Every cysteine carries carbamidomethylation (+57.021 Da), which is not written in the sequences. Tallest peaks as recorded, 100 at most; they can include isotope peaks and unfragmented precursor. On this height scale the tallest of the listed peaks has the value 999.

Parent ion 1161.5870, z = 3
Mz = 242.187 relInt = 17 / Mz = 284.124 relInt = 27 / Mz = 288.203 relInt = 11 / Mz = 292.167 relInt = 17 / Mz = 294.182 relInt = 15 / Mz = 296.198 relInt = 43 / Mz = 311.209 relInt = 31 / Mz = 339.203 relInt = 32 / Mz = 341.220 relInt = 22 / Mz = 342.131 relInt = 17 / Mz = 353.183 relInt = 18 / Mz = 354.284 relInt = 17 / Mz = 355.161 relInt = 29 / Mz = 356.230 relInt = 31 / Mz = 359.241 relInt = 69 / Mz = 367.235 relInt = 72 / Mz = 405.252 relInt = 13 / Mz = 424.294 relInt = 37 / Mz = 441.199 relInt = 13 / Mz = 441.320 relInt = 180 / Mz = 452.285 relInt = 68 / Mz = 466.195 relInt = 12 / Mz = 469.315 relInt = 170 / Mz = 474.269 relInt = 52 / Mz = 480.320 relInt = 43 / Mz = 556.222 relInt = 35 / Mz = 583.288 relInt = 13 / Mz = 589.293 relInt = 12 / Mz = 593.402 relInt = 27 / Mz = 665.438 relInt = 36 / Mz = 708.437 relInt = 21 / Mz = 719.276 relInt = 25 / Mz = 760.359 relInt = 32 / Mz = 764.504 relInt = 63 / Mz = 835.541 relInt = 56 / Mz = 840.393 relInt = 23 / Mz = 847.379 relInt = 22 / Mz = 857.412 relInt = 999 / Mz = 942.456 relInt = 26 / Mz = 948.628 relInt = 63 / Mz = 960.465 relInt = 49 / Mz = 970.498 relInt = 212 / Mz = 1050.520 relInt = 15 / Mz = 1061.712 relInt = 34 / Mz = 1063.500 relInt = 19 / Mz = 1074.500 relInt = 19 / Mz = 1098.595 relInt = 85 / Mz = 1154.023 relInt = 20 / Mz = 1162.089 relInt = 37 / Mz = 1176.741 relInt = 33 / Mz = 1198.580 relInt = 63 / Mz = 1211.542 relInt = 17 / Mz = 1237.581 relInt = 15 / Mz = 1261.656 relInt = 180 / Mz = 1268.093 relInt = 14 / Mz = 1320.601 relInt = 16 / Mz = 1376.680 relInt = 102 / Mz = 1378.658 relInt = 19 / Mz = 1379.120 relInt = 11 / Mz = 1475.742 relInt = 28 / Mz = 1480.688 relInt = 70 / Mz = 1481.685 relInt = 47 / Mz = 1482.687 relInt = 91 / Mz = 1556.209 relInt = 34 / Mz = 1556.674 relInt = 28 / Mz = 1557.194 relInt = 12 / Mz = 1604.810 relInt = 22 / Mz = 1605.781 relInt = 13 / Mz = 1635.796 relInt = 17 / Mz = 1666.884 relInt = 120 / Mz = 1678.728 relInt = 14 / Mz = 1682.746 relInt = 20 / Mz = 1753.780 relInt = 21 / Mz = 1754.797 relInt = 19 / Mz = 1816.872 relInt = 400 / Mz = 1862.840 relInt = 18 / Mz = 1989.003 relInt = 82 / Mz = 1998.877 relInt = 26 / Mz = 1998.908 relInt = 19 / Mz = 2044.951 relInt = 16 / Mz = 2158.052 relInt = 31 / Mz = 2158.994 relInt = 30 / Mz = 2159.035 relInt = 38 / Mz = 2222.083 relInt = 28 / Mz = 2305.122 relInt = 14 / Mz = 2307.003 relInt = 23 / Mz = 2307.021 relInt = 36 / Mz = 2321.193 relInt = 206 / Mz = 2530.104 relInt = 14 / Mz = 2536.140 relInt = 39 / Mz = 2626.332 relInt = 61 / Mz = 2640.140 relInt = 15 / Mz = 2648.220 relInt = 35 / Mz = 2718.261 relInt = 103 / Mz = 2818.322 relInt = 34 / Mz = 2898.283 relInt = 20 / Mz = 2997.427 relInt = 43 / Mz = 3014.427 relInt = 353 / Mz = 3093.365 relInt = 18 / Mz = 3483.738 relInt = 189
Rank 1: KLNIPVVAILDTNCDPDEVDYKIPGNDDAIR
Confidence: very strong, 99%
Elemental formula: C151H244N40O52S; Error: -0.2 ppm; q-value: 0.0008; Protein's organism: Streptomyces rimosus; Measured neutral mass: 3481.739 Da
Fragment ions: 857.412 y8; 1816.872 y16; 3014.427 y27; 970.498 y9; 1261.656 y11; 441.320 a4; 469.315 b4; 1666.884 b15; 1376.680 y12; 1098.595 y10; 367.235 PVVA internal; 359.241 y3; 452.285 b4-NH3; 948.628 b9; 764.504 b7; 2626.332 b23; 835.541 b8; 474.269 y4; 480.320 PVVAI internal; 296.198 PVV internal; 2997.427 y27-NH3; 665.438 b6; 2307.021 y20; 2648.220 y23; 556.222 PDEVD internal; 1061.712 b10; 2818.322 y25; 1176.741 b11; 760.359 y7; 339.203 b3-NH3; 356.230 b3; 1475.742 y13; 2222.083 b20; 593.402 PVVAIL internal; 840.393 y8-NH3; 1604.810 y14; 341.220 LNI internal; 1154.023 y20^2; 242.187 b2; 1211.542 y21^2; 292.167 YK internal; 342.131 PDE internal; 405.252 YKI internal; 441.199 PDEV internal; 589.293 y5; 288.203 y2

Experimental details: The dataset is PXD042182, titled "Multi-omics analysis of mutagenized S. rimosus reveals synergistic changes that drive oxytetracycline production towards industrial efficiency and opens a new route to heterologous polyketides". Organism of origin: Streptomyces rimosus subsp. rimosus. The sample: material: cells. The digest was prepared with trypsin. The instrument was Q Exactive HF. The peak lists were processed by MaxQuant, which moves fragments of known charge to their 1+ m/z.